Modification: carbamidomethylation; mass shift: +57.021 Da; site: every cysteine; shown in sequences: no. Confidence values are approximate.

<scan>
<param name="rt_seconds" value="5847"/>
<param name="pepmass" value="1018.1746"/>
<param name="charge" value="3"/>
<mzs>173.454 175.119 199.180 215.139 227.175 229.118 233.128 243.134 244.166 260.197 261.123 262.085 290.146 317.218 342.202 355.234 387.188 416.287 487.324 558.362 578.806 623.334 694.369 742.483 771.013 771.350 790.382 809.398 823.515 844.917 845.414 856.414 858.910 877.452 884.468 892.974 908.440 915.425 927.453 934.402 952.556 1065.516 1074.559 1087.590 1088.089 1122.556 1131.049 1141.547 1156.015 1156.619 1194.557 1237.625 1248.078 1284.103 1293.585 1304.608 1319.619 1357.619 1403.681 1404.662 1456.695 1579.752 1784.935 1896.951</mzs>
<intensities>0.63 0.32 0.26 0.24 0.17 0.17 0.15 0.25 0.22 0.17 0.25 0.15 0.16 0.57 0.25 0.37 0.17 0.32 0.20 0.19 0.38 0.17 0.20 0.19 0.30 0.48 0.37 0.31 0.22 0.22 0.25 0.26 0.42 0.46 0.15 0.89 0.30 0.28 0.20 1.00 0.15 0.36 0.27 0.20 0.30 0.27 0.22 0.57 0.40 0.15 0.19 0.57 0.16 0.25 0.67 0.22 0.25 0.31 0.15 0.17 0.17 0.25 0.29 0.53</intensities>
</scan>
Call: ILQMHAN[Deamidated]NREEIEHVYCGDIAAAVGLK (almost certain, 98%)
Elemental formula: C131H210N38O42S2
Precursor error: +3.7 ppm
Explained intensity: 35%
Bond coverage: 15 of 26
Protein match: Elongation factor G (fusA, Q8R602)
Protein positions: 357-383
Neutral mass: 3051.502 Da
Fragment matches: a2 = 199.18, b2 = 227.18, y5^2 = 244.17, y2 = 260.20, y3 = 317.22, b3 = 355.23, y4 = 416.29, y5 = 487.32, y6 = 558.36, b5 = 623.33, b6 = 694.37, y8 = 742.48, b13^2 = 790.38, b7 = 809.40, b14^2 = 858.91, b15^2 = 908.44, y11 = 1074.56, y20^2 = 1122.56, b19^2 = 1156.02, y12 = 1237.63, b21^2 = 1248.08, b11-H2O = 1319.62, y25-H2O^2 = 1404.66, b13 = 1579.75

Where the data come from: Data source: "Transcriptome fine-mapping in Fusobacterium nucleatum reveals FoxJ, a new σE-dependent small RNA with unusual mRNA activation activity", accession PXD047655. The sample under study is from Fusobacterium nucleatum subsp. nucleatum ATCC 23726. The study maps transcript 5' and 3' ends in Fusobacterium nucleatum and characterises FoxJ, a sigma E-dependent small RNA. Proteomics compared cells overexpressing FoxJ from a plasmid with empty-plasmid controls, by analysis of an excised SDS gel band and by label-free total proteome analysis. Experimental condition: strain: ATCC 23726; material: cells; genome: NZ_CP028109.1. The sample was digested using trypsin. Instrument: Orbitrap Fusion, HCD.